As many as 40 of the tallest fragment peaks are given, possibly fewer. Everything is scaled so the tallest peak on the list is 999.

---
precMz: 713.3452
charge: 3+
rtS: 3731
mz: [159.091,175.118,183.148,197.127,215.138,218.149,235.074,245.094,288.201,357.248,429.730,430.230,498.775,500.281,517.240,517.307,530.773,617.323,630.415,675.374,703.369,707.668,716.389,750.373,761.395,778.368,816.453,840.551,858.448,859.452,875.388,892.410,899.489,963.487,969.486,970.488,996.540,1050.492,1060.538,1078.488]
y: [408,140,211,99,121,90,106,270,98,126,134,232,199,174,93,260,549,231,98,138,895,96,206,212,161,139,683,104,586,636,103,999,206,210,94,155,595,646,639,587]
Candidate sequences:
* YDRETLNWPM(+15.99)IGEQLTR - 0.99
Theoretical neutral mass: 2137.0262 Da
Mass error: -5.8 ppm
Intensity explained: 70%
Backbone bonds with an ion: 9 of 16
Order not shown by the fragments: Y1-L6, G12-E13, L15-T16
Fragment matches: 159.091 = immonium W | 175.118 = y(1) | 197.127 = internal TL-H2O | 215.138 = internal TL | 245.094 = internal PM(+15.99) | 498.775 = y(9)-CH4SO^2 | 500.281 = y(4)-NH3 | 517.307 = y(4) | 530.773 = y(9)^2 | 703.369 = y(6) | 707.668 = precursor-NH3^3 | 750.373 = a(6) | 778.368 = b(6) | 816.453 = y(7) | 875.388 = b(14)^2 | 892.410 = b(7) | 899.489 = y(8)-CH4SO | 963.487 = y(8) | 996.540 = y(9)-CH4SO | 1050.492 = a(8) | 1060.538 = y(9) | 1078.488 = b(8)

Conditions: Proteolytic enzyme: trypsin. Precursors were fragmented using HCD; instrument: Orbitrap Fusion Lumos.